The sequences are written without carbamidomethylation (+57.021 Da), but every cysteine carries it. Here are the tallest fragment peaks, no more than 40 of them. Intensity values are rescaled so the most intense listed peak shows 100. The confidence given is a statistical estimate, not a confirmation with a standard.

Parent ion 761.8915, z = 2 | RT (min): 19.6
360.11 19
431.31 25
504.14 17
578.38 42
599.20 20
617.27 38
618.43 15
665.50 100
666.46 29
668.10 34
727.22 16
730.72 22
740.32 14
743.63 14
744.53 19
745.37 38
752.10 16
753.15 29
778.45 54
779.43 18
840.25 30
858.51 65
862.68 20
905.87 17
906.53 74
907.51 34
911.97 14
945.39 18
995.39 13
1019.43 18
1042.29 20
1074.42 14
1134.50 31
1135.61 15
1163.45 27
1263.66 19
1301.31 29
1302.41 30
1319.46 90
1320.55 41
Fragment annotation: 360.11: y4, 431.31: y5, 504.14: b5, 578.38: y6, 599.20: b6-H2O, 617.27: b6, 618.43: b6 isotope, 665.50: y7, 666.46: y7 isotope, 668.10: y13++, 727.22: b7-H2O, 745.37: b7, 753.15: p-H2O++, 778.45: y8, 779.43: y8 isotope, 858.51: b8, 906.53: y9, 907.51: y9 isotope, 945.39: b9, 1019.43: y10, 1074.42: b10-H2O, 1134.50: y11, 1135.61: y11 isotope, 1163.45: b11, 1263.66: y12, 1319.46: b13, 1320.55: b13 isotope
Candidate sequences: {"TSAQ[+0.9840]DIQLSFAGVGK": "95%"}
PTMs: deamidation on Q4
Intensity explained: 78%

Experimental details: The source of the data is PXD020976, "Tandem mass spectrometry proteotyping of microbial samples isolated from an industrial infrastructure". The peptides come from proteins digested with trypsin. Mass spectrometer: LTQ Orbitrap. Expect fragment mass errors of up to 0.5 m/z.